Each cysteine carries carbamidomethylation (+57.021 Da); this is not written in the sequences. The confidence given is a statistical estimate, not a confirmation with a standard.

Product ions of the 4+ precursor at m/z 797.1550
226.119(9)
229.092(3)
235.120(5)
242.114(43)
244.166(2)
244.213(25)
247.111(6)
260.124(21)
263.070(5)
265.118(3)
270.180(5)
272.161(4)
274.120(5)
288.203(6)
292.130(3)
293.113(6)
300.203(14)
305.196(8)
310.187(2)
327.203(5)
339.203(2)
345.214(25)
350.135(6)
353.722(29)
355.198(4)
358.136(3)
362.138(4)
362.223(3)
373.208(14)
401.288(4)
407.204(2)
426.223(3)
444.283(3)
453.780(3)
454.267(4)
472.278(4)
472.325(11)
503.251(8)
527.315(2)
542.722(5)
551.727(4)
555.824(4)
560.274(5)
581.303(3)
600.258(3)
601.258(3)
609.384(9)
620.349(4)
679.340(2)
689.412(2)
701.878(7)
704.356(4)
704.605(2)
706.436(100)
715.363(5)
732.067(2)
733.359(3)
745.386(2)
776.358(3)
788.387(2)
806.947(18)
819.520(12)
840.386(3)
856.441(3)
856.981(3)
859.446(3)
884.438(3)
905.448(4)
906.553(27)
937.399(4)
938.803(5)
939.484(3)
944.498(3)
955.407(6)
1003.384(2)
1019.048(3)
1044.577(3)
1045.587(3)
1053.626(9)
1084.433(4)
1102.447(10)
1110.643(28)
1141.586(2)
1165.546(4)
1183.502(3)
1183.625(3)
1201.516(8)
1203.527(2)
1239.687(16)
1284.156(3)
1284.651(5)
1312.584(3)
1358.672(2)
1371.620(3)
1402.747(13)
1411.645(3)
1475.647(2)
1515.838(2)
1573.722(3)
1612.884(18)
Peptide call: TTGIVM(+15.99)DSGDGVSHTVPIYEGFSLPHAILR (0.99)
Theoretical neutral mass: 3184.5863 Da | Mass error: +1.4 ppm | Explained intensity: 72% | Bonds covered: 18 of 29 | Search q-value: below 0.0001 | Residues the ladder does not order: T1-G3, D7-V12, S13-V16, L29-R30
Fragment matches: 288.203 [y2 +LR]; 401.288 [y3 +I]; 472.325 [y4 +A]; 609.384 [y5 +H]; 305.196 [y5²⁺]; 706.436 [y6 +P]; 353.722 [y6²⁺]; 819.520 [y7 +L]; 906.553 [y8 +S]; 453.780 [y8²⁺]; 1053.626 [y9 +F]; 527.315 [y9²⁺]; 1110.643 [y10 +G]; 555.824 [y10²⁺]; 1239.687 [y11 +E]; 620.349 [y11²⁺]; 1402.747 [y12 +Y]; 701.878 [y12²⁺]; 1515.838 [y13 +I]; 1612.884 [y14 +P]; 806.947 [y14²⁺]; 1019.048 [y18²⁺]; 1284.156 [y24²⁺]; 856.441 [y24³⁺]; 260.124 [b3 +TTG]; 373.208 [b4 +I]; 472.278 [b5 +V]; 1573.722 [b16]; 689.412 [y6-NH3]; 242.114 [b3-H2O]; 355.198 [b4-H2O]; 454.267 [b5-H2O]; 345.214 [a4]; 444.283 [a5]; 235.120 [int(PH)]; 247.111 [int(VM(+15.99))]; 263.070 [int(M(+15.99)D)]; 265.118 [int(YE-CO)]; 270.180 [int(GIV)]; 272.161 [int(TGI)]; 274.120 [int(GFS-H2O)]; 292.130 [int(GFS)]; 293.113 [int(YE)]; 350.135 [int(YEG)]; 362.138 [int(VM(+15.99)D)]; 503.251 [int(PIYE)]; 560.274 [int(PIYEG)]; 1284.651 [y24²⁺ M+1]

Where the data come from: Taxon: Entamoeba histolytica HM-1:IMSS. The study asks which proteins bind the Rho small GTPase EhRacM, a negative regulator of macropinocytosis in Entamoeba histolytica. HA-tagged EhRacM and an empty HA vector (mock) were expressed in trophozoites, crosslinked, and immunoprecipitated with anti-HA. Three independent co-IP pairs were analysed by shotgun proteomics. Sample details: strain: HM-1:IMSS; material: trophozoites; genotype: empty vector (pEhEx-HA mock); treatment: DSP crosslinking; medium: BIS medium; extract: anti-HA co-immunoprecipitation eluate. For digestion, trypsin was used. Acquisition instrument: Orbitrap Fusion Lumos.